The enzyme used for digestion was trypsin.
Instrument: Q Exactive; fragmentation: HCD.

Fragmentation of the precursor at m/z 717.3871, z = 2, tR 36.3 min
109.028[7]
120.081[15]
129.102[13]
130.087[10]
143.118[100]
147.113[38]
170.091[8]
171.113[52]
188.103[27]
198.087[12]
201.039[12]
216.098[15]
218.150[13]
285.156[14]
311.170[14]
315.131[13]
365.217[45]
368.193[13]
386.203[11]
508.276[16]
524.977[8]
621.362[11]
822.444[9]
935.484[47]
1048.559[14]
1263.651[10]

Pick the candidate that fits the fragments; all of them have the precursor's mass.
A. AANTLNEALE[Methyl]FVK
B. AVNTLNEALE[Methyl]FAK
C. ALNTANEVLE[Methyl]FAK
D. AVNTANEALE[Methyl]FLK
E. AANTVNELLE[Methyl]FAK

B

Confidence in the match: fairly high, 90%
What each peak is:
120.08: F immonium
129.10: y1-18
130.09: y1-17
143.12: a2
147.11: y1
171.11: b2
188.10: internal-NT-28
198.09: internal-NT-18
216.10: internal-NT
218.15: y2
285.16: b3
315.13: internal-NEA
365.22: y3
368.19: b4-18
386.20: b4
508.28: y4
621.36: y5
935.48: y8
1048.56: y9
1263.65: y11